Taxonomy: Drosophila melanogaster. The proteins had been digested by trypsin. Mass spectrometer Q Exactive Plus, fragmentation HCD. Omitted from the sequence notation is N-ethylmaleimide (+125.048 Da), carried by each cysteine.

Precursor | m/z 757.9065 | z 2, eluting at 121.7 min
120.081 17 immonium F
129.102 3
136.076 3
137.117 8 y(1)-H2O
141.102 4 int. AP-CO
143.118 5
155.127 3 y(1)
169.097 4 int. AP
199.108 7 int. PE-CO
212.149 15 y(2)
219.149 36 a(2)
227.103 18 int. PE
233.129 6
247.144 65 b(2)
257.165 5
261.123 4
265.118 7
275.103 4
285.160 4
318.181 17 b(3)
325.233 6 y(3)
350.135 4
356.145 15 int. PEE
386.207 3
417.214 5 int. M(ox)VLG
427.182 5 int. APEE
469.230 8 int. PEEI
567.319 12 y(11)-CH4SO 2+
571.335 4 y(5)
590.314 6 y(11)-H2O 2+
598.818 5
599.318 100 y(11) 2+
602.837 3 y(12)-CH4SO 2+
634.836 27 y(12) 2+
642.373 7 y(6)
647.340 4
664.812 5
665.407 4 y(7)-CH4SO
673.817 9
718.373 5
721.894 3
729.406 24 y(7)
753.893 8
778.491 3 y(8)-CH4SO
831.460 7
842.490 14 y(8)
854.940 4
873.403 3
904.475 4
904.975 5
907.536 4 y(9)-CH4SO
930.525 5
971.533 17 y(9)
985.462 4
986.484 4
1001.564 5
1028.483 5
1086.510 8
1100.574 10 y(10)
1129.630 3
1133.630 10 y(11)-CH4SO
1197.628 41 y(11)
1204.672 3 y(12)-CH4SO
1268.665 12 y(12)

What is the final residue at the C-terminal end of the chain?
That is lysine (K).

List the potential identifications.
VFAPEEISAM(ox)VLGK(+8)
Posterior probability: 99%

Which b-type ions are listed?
b2 and b3.